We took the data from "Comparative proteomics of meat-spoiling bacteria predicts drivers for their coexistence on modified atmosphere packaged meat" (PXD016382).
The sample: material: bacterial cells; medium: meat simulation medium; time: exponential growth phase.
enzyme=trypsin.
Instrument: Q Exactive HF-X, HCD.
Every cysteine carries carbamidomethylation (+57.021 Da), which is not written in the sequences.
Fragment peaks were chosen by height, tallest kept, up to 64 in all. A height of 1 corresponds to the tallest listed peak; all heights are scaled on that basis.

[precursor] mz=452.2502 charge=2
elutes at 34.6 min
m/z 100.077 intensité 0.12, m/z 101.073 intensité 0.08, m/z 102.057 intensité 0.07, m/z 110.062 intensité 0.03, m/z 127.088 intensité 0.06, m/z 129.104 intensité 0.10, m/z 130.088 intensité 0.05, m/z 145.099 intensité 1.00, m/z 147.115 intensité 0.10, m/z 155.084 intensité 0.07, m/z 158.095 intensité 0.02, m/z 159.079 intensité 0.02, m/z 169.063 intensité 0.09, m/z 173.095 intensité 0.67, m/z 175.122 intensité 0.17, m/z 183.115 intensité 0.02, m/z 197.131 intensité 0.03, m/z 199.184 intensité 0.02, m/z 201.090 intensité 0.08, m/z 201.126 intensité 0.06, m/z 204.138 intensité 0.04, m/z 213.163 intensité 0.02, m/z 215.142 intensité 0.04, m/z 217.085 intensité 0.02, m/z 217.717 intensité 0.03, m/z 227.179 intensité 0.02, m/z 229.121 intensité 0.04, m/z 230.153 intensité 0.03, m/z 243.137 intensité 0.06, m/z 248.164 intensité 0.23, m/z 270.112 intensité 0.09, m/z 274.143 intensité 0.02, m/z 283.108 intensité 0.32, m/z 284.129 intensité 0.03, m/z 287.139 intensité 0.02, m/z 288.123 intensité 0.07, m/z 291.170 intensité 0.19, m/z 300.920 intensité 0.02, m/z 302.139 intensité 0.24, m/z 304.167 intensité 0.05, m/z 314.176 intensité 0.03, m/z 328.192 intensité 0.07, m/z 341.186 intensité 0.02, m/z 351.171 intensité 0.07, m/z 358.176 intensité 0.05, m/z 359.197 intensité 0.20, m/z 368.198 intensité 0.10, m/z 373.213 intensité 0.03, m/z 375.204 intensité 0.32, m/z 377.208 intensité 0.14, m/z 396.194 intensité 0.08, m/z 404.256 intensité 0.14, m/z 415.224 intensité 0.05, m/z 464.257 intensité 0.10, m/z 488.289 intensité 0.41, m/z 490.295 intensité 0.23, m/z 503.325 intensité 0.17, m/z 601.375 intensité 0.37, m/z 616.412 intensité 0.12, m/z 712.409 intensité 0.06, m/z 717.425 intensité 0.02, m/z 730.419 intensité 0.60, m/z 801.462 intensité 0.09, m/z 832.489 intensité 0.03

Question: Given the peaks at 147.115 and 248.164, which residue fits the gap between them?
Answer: The gap equals 101.049 and corresponds to threonine (T), which has a residue mass of 101.048.

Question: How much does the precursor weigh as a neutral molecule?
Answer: 902.486 Da, which is the difference m/z − 1.00728 multiplied by 2.

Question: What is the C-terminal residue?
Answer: Lysine [K].

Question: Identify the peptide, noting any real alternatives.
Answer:
- EGNLLETK	confident, 99%

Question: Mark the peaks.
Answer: a1 at 102.057; y1-H2O at 129.104; y1-NH3 at 130.088; y1 at 147.115; a2 at 159.079; b2-H2O at 169.063; y2-H2O at 230.153; y2 at 248.164; b3-H2O at 283.108; y3-H2O at 359.197; y3 at 377.208; b4-H2O at 396.194; y4 at 490.295; y6 at 717.425
Probable co-eluting peptide: TAELIAER [z=2] - b2 at 173.095; y1 at 175.122; b3 at 302.139; y2 at 304.167; y3 at 375.204; b4 at 415.224; y4 at 488.289; y5 at 601.375; y6 at 730.419; y7 at 801.462